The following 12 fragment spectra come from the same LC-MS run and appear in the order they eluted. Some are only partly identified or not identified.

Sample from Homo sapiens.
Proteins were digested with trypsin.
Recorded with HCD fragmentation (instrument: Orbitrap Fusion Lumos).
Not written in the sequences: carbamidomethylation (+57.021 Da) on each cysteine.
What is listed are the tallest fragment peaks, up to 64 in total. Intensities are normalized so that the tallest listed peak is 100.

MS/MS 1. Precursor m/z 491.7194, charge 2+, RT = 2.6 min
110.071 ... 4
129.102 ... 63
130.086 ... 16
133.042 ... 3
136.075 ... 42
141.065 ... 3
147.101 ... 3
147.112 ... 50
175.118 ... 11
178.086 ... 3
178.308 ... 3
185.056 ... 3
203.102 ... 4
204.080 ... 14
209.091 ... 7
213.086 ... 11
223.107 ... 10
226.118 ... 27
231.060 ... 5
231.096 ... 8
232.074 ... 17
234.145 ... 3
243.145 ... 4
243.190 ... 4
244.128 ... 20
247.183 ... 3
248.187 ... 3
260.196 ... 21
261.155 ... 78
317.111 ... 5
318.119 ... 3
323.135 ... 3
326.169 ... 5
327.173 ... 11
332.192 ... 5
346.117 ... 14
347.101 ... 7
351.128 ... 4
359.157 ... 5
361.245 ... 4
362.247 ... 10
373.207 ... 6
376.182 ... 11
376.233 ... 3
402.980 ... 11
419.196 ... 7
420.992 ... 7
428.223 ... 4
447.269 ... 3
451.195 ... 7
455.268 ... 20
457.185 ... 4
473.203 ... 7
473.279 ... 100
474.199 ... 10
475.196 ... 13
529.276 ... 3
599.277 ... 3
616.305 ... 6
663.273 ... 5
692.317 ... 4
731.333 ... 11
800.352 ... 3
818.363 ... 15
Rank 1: YSDSTGHSK via the M+1 peak
Match confidence: very high
Modifications: none
Molecular formula: C40H60N12O17
Theoretical neutral mass: 980.4199 Da
Protein's organism: Homo sapiens
Precursor neutral mass: 981.424 Da (M+1 peak)
Labelled peaks:
y1-H2O 129.102
y1 147.112
imm. Y 136.075
y1-NH3 130.086
y8 818.363
y7 731.333
a2 223.107
y6 616.305
imm. H 110.071
y4 428.223
y5 529.276
y6-NH3 599.277
y2 234.145
y8-H2O 800.352

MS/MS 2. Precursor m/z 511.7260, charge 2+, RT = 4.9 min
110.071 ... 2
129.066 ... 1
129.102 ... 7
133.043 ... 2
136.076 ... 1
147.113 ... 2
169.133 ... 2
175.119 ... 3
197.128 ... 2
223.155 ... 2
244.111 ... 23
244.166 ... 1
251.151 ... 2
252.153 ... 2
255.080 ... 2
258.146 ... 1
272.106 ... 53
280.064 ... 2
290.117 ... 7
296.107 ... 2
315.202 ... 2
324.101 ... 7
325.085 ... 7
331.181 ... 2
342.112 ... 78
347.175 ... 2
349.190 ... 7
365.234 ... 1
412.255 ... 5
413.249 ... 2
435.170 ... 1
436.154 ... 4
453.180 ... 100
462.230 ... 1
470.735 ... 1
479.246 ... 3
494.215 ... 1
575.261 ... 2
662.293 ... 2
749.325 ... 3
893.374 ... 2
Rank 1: GAGSSSGCGGPK via the M+1 peak
Match confidence: high
Modifications: only the fixed ones
Molecular formula: C38H64N14O17S
Theoretical neutral mass: 1020.4295 Da
Protein's organism: Homo sapiens
Precursor neutral mass: 1021.437 Da (M+1 peak)
Labelled peaks:
y1-H2O 129.102
y8 749.325
y7 662.293
y10 893.374
y6 575.261
imm. C(cam) 133.043
y1 147.113
b2 129.066
y2 244.166

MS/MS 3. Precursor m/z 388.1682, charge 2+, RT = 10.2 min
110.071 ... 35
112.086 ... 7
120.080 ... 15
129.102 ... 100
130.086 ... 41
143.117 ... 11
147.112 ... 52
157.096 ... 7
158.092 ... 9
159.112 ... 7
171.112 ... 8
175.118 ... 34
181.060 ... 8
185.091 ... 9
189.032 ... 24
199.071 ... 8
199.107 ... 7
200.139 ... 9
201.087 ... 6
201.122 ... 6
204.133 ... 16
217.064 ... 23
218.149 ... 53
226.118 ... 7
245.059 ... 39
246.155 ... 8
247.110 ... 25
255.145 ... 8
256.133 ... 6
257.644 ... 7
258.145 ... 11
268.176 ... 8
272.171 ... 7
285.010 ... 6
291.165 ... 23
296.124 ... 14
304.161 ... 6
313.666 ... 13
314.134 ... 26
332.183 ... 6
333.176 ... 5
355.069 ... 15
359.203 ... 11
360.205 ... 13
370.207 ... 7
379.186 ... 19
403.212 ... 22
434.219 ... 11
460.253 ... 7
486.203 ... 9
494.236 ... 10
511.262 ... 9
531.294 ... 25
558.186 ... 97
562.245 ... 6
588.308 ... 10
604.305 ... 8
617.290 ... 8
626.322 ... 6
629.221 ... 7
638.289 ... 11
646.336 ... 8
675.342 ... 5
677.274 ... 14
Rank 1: M(+15.99)D(-18.01)PTDAK
Match confidence: high
Modifications: oxidation on M1 and dehydration on D2
Molecular formula: C31H50N8O13S
Theoretical neutral mass: 774.3218 Da
Protein's organism: Homo sapiens
Precursor neutral mass: 774.322 Da
Labelled peaks:
y1-H2O 129.102
b5 558.186
y2 218.149
y1 147.112
y1-NH3 130.086
b2 245.059
int. PTD 314.134
a2 217.064
int. D(-18.01)PT 296.124
y4 434.219
y2-H2O 200.139
b2-CH4SO 181.060
b6 629.221
y2-NH3 201.122
y3 333.176

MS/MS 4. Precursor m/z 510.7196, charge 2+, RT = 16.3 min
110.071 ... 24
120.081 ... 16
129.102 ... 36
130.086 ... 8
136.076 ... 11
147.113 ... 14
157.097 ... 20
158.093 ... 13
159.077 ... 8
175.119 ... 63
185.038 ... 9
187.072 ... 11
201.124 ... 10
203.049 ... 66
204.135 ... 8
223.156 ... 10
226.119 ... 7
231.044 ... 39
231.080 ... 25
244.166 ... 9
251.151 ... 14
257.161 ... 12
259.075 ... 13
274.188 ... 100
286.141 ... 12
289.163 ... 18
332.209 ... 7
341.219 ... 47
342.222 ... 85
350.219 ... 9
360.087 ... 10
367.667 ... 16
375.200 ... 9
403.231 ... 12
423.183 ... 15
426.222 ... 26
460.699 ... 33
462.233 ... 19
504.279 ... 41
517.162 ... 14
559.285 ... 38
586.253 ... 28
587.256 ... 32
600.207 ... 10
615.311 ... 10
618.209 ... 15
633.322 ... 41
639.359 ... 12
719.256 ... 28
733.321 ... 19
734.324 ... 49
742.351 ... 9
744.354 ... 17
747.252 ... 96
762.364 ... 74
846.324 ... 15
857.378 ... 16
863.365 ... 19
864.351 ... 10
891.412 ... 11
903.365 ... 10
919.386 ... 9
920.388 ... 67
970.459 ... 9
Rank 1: M(+15.99)E(-18.01)EETEVR
Match confidence: high
Modifications: oxidation on M1 and dehydration on E2
Molecular formula: C40H65N11O18S
Theoretical neutral mass: 1019.4230 Da
Protein's organism: Homo sapiens
Precursor neutral mass: 1019.425 Da
Labelled peaks:
y2 274.188
b6 747.252
y6 762.364
y1 175.119
y5 633.322
y4 504.279
a6 719.256
a2 231.080
y6-H2O 744.354
b5 618.209
b7 846.324
b4 517.162
b2 259.075
y1-NH3 158.093
y2-NH3 257.161
y3 403.231
y5-H2O 615.311

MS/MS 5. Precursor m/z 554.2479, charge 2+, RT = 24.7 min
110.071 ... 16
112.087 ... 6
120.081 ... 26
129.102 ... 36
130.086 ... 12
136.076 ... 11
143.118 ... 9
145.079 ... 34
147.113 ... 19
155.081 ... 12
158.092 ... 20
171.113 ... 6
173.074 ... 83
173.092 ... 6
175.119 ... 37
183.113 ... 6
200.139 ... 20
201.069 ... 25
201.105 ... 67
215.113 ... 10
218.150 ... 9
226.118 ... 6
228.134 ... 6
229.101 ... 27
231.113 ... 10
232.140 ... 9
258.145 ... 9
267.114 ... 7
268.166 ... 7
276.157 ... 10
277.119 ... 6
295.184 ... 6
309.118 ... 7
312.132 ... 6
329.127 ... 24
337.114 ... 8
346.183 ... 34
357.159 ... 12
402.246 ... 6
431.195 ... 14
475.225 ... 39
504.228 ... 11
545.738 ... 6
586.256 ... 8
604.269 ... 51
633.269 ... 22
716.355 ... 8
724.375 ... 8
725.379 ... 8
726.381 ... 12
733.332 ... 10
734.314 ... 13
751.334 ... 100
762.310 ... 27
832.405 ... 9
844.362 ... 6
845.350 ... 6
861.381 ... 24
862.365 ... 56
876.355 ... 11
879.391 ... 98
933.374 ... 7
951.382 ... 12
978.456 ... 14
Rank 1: none found
Precursor neutral mass: 1106.481 Da

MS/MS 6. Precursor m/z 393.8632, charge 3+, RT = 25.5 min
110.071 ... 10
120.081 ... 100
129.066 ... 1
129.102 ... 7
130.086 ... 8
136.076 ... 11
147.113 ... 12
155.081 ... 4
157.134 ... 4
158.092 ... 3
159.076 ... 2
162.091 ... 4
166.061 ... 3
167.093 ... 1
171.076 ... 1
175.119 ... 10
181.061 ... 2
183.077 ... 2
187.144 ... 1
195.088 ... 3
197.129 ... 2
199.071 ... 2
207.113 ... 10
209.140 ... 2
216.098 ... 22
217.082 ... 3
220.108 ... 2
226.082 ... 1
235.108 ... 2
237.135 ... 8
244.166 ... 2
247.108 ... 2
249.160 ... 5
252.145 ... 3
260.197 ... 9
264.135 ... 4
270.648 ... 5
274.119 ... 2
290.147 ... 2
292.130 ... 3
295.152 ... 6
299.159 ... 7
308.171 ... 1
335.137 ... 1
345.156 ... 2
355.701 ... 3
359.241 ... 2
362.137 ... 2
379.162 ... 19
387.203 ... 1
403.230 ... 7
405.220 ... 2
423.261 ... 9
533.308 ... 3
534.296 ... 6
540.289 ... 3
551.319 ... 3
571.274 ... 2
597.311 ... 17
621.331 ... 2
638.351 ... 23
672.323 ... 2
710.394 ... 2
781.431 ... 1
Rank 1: (-18.01)-EATDAIGHLDR
Match confidence: moderate
Precursor neutral mass: 1178.568 Da
Labelled peaks:
y5 597.311
y1 175.119
imm. H 110.071
y3 403.230
y5++ 299.159
y4++ 270.648
a2 155.081
y6++ 355.701
y4 540.289
y1-NH3 158.092
y6 710.394
b2 183.077
y2 290.147
y7 781.431

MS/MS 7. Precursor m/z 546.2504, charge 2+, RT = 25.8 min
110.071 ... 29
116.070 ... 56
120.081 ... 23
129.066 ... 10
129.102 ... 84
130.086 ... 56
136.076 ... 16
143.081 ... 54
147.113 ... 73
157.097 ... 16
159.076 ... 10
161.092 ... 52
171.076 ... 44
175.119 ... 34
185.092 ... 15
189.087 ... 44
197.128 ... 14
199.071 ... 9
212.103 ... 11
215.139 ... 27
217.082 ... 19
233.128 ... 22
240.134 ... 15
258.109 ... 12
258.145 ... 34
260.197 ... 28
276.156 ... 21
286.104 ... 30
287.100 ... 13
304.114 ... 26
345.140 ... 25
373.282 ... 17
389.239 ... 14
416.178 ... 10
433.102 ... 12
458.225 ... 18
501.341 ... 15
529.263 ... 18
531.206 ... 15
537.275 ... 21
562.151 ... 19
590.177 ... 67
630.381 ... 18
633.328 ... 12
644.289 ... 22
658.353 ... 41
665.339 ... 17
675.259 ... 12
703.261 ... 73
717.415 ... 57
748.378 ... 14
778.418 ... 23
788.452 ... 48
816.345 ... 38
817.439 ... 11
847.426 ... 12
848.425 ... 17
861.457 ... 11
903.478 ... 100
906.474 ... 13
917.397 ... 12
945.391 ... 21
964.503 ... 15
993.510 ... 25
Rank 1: M(+15.99)S(-18.01)DEEILEK
Match confidence: very low
Not ruled out: M(+15.99)SD(-18.01)EEILEK (very low); M(+15.99)SDEE(-18.01)ILEK (very low); M(+15.99)SDE(-18.01)EILEK (very low)
These differ only in where the modification sits.
Protein's organism: Homo sapiens
Precursor neutral mass: 1090.486 Da
Labelled peaks under the best match:
y1-H2O 129.102
b6 703.261
y1 147.113
b5 590.177
y1-NH3 130.086
b7 816.345
y2-H2O 258.145
y2 276.156
b8 945.391
y3 389.239
a8 917.397

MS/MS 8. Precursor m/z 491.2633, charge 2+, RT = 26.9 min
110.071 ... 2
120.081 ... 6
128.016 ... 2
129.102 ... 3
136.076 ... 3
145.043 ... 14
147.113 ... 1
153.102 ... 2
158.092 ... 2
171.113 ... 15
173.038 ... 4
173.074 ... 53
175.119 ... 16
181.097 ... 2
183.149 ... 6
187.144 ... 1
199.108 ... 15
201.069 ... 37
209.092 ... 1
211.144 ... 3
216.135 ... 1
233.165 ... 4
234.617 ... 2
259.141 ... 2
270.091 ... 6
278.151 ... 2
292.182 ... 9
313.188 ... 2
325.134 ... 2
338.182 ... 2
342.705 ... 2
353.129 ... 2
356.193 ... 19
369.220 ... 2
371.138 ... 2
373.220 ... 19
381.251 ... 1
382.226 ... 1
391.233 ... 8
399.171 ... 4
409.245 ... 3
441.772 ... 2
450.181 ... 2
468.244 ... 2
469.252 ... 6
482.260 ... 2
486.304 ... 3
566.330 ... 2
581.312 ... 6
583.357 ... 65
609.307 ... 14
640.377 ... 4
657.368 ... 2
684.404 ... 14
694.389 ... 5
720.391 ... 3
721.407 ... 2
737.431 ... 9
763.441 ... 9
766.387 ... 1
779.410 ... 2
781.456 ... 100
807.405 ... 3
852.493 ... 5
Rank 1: unknown
Precursor neutral mass: 980.512 Da

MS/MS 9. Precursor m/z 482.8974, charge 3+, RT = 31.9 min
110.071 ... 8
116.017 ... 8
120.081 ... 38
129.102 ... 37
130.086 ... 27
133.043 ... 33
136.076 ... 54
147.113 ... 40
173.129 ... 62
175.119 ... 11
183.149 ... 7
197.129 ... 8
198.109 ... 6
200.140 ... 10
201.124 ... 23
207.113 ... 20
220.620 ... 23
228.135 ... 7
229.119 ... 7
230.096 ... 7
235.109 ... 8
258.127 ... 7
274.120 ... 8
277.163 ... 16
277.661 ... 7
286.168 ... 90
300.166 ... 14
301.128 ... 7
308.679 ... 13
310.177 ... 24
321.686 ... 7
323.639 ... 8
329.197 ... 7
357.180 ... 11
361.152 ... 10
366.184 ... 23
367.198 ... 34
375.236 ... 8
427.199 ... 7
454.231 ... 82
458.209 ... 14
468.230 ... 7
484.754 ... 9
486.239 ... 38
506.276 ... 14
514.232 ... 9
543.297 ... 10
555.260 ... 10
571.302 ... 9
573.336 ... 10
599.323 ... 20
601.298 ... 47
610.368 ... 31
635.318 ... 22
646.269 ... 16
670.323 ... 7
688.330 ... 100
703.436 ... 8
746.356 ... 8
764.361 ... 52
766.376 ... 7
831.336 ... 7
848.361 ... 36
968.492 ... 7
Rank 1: M(+15.99)KVE(-18.01)LCSFSGYK
Match confidence: high
Modifications: oxidation on M1 and dehydration on E4
Molecular formula: C64H99N15O19S2
Theoretical neutral mass: 1445.6683 Da
Protein's organism: Homo sapiens
Precursor neutral mass: 1445.670 Da
Labelled peaks:
y6 688.330
y4 454.231
imm. Y 136.076
y5 601.298
y1 147.113
imm. F 120.081
b4 486.239
y1-H2O 129.102
y7 848.361
y3 367.198
imm. C(cam) 133.043
y1-NH3 130.086
y2 310.177
b5 599.323
b5++ 300.166
int. LCS 361.152
b4-NH3++ 235.109
int. LC 274.120
b2-H2O 258.127
y7-NH3 831.336
b4-H2O 468.230
y6-H2O 670.323

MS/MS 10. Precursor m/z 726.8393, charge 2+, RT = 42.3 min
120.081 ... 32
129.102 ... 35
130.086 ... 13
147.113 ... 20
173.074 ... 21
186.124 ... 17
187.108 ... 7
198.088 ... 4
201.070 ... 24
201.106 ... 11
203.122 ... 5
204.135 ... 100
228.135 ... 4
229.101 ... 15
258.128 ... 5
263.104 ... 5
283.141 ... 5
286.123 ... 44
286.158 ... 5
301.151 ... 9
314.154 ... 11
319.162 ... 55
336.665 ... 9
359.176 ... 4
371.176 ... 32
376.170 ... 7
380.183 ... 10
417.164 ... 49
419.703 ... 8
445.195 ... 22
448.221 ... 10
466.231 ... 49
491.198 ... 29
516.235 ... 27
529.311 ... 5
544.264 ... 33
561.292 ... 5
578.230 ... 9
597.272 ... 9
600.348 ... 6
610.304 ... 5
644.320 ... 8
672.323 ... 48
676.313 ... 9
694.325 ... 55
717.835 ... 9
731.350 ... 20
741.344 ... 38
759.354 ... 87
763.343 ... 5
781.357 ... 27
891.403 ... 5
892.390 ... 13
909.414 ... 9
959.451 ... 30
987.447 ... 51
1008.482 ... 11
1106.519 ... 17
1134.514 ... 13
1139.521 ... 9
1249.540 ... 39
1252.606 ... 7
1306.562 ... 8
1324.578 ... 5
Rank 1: unidentified
Precursor neutral mass: 1451.664 Da

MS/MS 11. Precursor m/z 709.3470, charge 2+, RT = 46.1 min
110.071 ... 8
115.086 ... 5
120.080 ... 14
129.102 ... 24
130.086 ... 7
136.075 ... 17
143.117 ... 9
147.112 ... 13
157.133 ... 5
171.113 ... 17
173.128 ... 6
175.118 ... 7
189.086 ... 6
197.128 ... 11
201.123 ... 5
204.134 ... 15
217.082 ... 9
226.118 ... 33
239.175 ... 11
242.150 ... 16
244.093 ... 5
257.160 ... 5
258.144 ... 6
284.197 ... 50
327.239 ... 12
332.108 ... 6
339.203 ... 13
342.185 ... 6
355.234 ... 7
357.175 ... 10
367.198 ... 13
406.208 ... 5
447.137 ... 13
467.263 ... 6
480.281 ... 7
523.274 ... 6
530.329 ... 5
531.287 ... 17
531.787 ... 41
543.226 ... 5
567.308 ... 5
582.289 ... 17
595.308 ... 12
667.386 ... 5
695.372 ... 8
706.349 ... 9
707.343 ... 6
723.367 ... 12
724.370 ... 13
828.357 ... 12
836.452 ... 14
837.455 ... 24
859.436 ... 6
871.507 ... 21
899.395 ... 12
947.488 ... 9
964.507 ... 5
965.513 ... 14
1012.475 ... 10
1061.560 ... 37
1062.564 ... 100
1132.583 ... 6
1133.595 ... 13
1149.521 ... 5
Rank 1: M(+15.99)AVQD(-18.01)AVDALMQK
Match confidence: very low
Not ruled out: M(+15.99)AVQDAVD(-18.01)ALMQK (very low)
These differ only in where the modification sits.
Precursor neutral mass: 1416.679 Da
Labelled peaks under the best match:
y1-H2O 129.102
y1 147.112
b8 828.357
b9 899.395
b10 1012.475
y1-NH3 130.086
y2-NH3 258.144
b5 543.226
y2-H2O 257.160
y3 406.208

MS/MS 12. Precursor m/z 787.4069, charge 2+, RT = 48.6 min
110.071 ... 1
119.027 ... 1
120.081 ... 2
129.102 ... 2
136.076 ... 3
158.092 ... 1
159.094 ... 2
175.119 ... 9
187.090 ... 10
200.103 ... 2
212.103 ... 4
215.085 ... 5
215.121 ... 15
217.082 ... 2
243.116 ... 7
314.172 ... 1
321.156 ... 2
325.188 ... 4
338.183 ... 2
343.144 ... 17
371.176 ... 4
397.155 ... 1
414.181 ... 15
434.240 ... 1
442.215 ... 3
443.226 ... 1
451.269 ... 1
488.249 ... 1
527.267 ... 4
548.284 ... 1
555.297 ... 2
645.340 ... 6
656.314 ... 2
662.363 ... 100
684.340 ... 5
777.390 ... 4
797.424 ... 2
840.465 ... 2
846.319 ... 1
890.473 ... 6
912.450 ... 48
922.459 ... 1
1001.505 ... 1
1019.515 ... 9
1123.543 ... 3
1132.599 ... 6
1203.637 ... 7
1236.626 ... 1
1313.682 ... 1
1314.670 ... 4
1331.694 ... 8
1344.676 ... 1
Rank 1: unassigned
Precursor neutral mass: 1572.799 Da